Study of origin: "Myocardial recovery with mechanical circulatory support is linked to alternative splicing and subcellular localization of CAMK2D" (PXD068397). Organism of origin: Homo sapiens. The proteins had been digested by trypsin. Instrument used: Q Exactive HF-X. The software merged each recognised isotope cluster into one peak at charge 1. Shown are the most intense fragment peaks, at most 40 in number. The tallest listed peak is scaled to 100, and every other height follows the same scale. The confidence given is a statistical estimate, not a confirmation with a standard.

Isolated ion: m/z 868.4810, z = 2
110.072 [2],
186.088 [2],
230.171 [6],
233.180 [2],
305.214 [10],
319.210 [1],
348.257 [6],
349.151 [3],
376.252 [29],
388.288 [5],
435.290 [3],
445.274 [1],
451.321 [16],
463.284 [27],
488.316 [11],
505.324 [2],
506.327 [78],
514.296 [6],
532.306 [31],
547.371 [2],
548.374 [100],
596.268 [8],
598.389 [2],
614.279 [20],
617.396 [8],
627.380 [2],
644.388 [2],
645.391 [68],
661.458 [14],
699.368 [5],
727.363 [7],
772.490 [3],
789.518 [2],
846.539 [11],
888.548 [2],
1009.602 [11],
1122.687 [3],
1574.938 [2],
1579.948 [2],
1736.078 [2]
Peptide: (tmtpro)-ASC(triox)LYGQLPK(tmtpro)
Probability correct: 90%
Chemical formula: C64[13C]14H128N14[15N]4O23S
Calculated mass: 1734.9472 Da
Matched intensity: 54%
Cleavages seen: 9 of 9
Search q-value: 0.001
From protein: Glutathione S-transferase P (GSTP1, P09211)
Residues: 46-55
Taxon: Homo sapiens
Stretches of unproven order: none
Peak assignments: 548.37 [y2], 376.25 [b1], 463.28 [b2], 614.28 [b3], 451.32 [y1], 661.46 [y3], 846.54 [y5], 1009.60 [y6], 305.21 [whole tag], 596.27 [b3-H2O], 727.36 [b4], 348.26 [a1], 699.37 [a4], 1122.69 [y7], 349.15 [int(YGQ)], 772.49 [y4-NH3], 435.29 [a2], 789.52 [y4], 186.09 [int(GQ)], 445.27 [b2-H2O]